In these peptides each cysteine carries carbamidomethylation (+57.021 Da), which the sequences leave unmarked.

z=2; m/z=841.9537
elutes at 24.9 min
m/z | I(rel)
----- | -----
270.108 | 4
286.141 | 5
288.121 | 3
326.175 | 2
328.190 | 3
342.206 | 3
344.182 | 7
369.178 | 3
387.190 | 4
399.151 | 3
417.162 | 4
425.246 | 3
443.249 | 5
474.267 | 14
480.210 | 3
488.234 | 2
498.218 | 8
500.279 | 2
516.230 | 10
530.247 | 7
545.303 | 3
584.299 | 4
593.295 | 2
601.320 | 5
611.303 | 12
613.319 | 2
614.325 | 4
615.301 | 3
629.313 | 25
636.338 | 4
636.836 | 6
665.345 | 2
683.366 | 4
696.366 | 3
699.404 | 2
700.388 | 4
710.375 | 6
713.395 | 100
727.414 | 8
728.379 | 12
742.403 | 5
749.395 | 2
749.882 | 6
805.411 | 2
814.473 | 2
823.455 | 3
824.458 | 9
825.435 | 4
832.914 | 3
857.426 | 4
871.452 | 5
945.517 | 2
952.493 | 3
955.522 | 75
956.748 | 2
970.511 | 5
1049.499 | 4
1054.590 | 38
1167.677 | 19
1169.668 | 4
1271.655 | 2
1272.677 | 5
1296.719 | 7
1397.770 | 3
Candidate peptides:
1. VGETELVLEPAAPTTR | 0.99
Mods: none
Error: +2.5 ppm
Share of listed intensity explained: 75%
Cleavages seen: 8 of 15
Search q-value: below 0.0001
From protein: Sigma-54 dependent transcriptional regulator, Fis family (MXAN_2501, Q1D9F3)
Species: Myxococcus xanthus
Precursor neutral mass: 1681.893 Da
Ion assignments: y7+ at 713.395 | y9+ at 955.522 | y10+ at 1054.590 | b6+ at 629.313 | y11+ at 1167.677 | y4+ at 474.267 | b6-H2O+ at 611.303 | b7+ at 728.379 | b5+ at 516.230 | b5-H2O+ at 498.218 | int. TEL at 344.182 | y12+ at 1296.719 | b7-H2O+ at 710.375 | int. TELV at 443.249 | b3+ at 286.141 | a6+ at 601.320 | b9+ at 970.511 | b4+ at 387.190 | a7+ at 700.388 | int. GET-H2O at 270.108 | int. GETE at 417.162 | int. GET at 288.121 | y13+ at 1397.770 | y5+ at 545.303 | b9-H2O+ at 952.493 | y7-NH3+ at 696.366 | b4-H2O+ at 369.178 | b8-H2O+ at 823.455 | a5+ at 488.234

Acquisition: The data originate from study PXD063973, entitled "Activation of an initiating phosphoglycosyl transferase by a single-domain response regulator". organism=Myxococcus xanthus DK 1622. The digesting enzyme was trypsin. Acquisition: HCD on Orbitrap Exploris 480.